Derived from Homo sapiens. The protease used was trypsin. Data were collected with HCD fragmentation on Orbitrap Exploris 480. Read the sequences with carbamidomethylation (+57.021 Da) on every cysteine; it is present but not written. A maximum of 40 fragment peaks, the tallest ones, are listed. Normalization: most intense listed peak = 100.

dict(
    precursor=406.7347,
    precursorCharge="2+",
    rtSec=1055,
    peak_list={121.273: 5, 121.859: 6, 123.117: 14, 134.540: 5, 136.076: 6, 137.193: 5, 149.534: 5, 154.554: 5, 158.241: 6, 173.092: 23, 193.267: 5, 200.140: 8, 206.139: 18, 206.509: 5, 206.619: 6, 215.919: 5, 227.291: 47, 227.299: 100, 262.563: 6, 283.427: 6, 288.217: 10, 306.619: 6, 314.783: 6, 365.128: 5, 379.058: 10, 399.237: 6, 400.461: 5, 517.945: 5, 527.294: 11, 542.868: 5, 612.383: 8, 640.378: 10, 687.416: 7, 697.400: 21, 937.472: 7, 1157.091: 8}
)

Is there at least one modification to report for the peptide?
None.

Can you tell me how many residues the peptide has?
Peptide length = 7 residues.

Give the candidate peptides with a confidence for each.
LREQLGP
Probability correct: 0.90

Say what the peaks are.
y2 (173.092), b3 (399.237), b4 (527.294), a5 (612.383), b5 (640.378), b6 (697.400)

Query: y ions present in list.
y2.

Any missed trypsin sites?
Missed cleavage count: 1; located after R2.

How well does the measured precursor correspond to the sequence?
With a calculated m/z of 406.7349, the error comes to -0.4 ppm.